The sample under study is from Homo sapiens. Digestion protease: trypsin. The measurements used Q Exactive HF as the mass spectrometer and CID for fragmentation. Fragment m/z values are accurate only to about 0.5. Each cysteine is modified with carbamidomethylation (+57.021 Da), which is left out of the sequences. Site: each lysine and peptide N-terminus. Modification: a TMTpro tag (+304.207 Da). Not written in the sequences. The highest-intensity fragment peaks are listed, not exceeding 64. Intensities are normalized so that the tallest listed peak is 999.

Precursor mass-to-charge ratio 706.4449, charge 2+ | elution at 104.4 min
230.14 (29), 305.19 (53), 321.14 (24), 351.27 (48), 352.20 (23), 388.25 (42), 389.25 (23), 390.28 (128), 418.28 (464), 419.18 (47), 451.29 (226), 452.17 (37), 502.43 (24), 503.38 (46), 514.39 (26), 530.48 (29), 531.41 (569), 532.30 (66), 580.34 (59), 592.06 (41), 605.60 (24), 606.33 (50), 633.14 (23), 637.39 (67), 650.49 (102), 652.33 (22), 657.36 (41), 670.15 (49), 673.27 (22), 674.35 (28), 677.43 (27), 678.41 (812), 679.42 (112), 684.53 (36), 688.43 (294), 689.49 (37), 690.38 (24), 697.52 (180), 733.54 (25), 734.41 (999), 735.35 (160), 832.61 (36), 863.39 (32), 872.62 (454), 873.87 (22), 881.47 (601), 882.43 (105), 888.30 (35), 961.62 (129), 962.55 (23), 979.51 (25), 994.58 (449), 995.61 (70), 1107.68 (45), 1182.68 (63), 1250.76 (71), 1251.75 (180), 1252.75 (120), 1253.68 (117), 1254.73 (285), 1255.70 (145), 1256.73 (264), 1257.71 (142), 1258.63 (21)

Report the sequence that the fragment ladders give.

The precursor at m/z 706.4449, charge 2+, has a neutral mass of 1410.875 Da.

Beginning at water plus a proton (19.018), read the y ions from the C-terminus:
y1 451.29: +432.27 = K(+304.21)
y2 580.34: +129.05 = E
y3 637.39: +57.05 = G
y4 734.41: +97.02 = P
y5 881.47: +147.06 = F
y6 994.58: +113.11 = L/I
Delta (MH+ - last y): 417.30 = L/I with the terminal +304.21

The b ions, taken from the N-terminus, build up from a proton (1.007):
b1 418.28: +417.27 = L/I with the terminal +304.21
b2 531.41: +113.13 = L/I
b3 678.41: +147.00 = F
b5 832.61: +154.20 = maybe G + P; order not shown
b6 961.62: +129.01 = E
What remains between the final b ion and the whole peptide (MH+, less water)? 432.25 = K(+304.21)

Match: LIFPGEK, calculated mass 1410.873 Da. Note that the steps do not separate L from I.

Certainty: confident, 99%
Fragment assignments:
y1 +K 451.29
y2 +E 580.34
y3 +G 637.39
y4 +P 734.41
y5 +F 881.47
y6 +I 994.58
b1 +L 418.28
b2 +I 531.41
b3 +F 678.41
b5 +PG 832.61
b6 +E 961.62
y5-18 863.39
a1 390.28
a2 503.38
a3 650.49
precursor-18(2+) 697.52
b1 M+1 419.18
y1 M+1 452.17
b2 M+1 532.30
b3 M+1 679.42
y4 M+1 735.35
y5 M+1 882.43
b6 M+1 962.55
y6 M+1 995.61